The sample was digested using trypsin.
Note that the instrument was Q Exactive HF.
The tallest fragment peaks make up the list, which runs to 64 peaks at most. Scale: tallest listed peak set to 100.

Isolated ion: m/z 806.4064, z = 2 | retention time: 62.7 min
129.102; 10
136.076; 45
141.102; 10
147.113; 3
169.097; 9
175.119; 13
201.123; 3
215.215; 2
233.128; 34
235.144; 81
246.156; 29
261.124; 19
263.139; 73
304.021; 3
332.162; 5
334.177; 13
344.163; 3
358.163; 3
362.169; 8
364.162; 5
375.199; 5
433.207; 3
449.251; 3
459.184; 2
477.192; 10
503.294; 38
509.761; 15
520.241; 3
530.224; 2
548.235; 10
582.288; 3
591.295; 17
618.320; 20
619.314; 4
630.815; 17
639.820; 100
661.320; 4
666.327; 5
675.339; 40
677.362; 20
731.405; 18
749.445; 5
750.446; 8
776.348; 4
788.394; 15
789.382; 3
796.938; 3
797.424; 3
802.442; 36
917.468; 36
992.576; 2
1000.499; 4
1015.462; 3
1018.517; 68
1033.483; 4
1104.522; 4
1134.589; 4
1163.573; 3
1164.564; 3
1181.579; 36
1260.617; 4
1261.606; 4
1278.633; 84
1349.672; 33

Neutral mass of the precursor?
M = (m/z − 1.00728) × 2 = 1610.798 Da.

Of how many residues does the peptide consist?
14 residues.

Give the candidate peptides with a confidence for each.
YVAPYTDAIDKEAR, near certain, 99%

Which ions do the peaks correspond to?
136.08: Imm-Y; 141.10: int. AP-28; 169.10: int. AP; 175.12: y1; 233.13: int. PY-28; 235.14: a2; 246.16: y2; 261.12: int. PY; 263.14: b2; 332.16: int. APY; 334.18: b3; 344.16: int. PYT-18; 362.17: int. PYT; 375.20: y3; 433.21: int. APYT; 503.29: y4; 509.76: y9^2; 548.24: int. PYTDA; 582.29: y10-18^2; 591.30: y10^2; 618.32: y5; 619.31: b11^2; 630.82: y11-18^2; 639.82: y11^2; 661.32: int. PYTDAI; 666.33: y12-18^2; 675.34: y12^2; 731.41: y6; 802.44: y7; 917.47: y8; 1000.50: y9-18; 1018.52: y9; 1163.57: y10-18; 1164.56: y10-17; 1181.58: y10; 1260.62: y11-18; 1261.61: y11-17; 1278.63: y11; 1349.67: y12

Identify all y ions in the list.
y1, y2, y3, y4, y5, y6, y7, y8, y9, y10, y11 and y12.

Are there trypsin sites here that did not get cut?
1 found, after K11.